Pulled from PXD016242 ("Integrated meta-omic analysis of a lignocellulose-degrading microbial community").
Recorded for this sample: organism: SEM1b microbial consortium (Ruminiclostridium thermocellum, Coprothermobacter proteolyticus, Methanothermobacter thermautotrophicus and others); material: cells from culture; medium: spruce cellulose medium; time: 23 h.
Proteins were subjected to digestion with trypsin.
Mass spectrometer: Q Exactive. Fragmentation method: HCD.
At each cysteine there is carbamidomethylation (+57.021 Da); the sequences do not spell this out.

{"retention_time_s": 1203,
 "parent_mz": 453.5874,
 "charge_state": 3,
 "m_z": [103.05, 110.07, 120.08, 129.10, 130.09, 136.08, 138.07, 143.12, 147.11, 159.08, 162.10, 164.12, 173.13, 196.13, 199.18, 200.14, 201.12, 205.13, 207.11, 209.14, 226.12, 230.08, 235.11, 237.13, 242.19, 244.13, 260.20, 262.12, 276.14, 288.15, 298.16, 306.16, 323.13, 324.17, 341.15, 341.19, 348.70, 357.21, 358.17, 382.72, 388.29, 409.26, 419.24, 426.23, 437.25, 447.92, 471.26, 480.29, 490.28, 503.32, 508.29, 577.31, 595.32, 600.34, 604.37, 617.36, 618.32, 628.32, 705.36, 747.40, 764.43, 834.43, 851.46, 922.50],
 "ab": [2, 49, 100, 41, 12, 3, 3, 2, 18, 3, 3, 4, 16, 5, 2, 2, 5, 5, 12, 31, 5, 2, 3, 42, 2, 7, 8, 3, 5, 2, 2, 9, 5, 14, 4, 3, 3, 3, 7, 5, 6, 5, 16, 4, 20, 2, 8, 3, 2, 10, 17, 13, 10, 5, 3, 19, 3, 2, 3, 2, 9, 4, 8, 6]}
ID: HVSIASFNDKIK
Posterior probability: 99%
Modifications: none
Calculated mass: 1357.7354 Da
Bonds covered: 10 of 11
Taxon: Acetivibrio thermocellus
Order not fixed by the main ion series: H1-V2
Assigned peaks: 147.11 = y1, 260.20 = y2, 388.29 = y3, 503.32 = y4, 617.36 = y5, 764.43 = y6, 382.72 = y6²⁺, 851.46 = y7, 426.23 = y7²⁺, 922.50 = y8, 237.13 = b2, 324.17 = b3, 437.25 = b4, 508.29 = b5, 595.32 = b6, 298.16 = b6²⁺, 129.10 = y1-H2O, 130.09 = y1-NH3, 242.19 = y2-H2O, 600.34 = y5-NH3, 747.40 = y6-NH3, 834.43 = y7-NH3, 306.16 = b3-H2O, 419.24 = b4-H2O, 490.28 = b5-H2O, 577.31 = b6-H2O, 209.14 = a2, 409.26 = a4, 480.29 = a5, 159.08 = int(AS), 173.13 = int(SI-CO), 201.12 = int(SI), 207.11 = int(SF-CO), 230.08 = int(ND), 235.11 = int(SF), 244.13 = int(DK), 262.12 = int(FN), 357.21 = int(DKI), 358.17 = int(NDK), 471.26 = int(NDKI), 110.07 = Imm-H, 120.08 = Imm-F